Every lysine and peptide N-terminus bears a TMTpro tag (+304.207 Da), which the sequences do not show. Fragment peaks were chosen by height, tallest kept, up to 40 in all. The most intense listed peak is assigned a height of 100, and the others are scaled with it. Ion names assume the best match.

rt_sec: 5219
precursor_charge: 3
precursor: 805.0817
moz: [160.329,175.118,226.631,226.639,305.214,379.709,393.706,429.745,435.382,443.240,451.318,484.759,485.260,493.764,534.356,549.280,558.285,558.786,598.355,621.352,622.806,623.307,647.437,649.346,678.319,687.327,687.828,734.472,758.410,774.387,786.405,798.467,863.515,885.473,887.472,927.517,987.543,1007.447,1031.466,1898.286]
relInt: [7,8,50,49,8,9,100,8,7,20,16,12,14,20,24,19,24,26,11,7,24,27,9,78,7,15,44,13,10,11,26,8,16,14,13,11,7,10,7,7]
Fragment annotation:
m/z 305.214: intact tag
m/z 393.706: b5^2+
m/z 443.240: b6^2+
m/z 451.318: y1
m/z 484.759: b7-H2O^2+
m/z 485.260: b7-H2O^2+ 13C
m/z 493.764: b7^2+
m/z 534.356: y2-CH4SO
m/z 549.280: b8-H2O^2+
m/z 558.285: b8^2+
m/z 558.786: b8^2+ 13C
m/z 598.355: y2
m/z 621.352: a4
m/z 622.806: b9^2+
m/z 623.307: b9^2+ 13C
m/z 647.437: y3-CH4SO
m/z 649.346: b4
m/z 678.319: b10-H2O^2+
m/z 687.327: b10^2+
m/z 734.472: y4-CH4SO
m/z 758.410: a5
m/z 786.405: b5
m/z 798.467: y4
m/z 863.515: y5-CH4SO
m/z 885.473: b6
m/z 927.517: y5
Best candidate: ASGEHVTEEEIESLM[+15.9949]K - 0.99
Molecular formula: C90[13C]14H171N21[15N]4O37S | Calculated mass: 2412.2340 Da | Error: -4.4 ppm | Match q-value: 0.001 | From protein: Troponin C, skeletal muscle (Tnnc2, P20801) | Neutral mass: 2412.223 Da

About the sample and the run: Sample origin: Mus musculus. Conditions of this sample: run type: fraction series; material: soleus muscle; fraction: 42. Protein digestion was performed with trypsin. Instrument used: Orbitrap Exploris 480. Fragmentation used: HCD.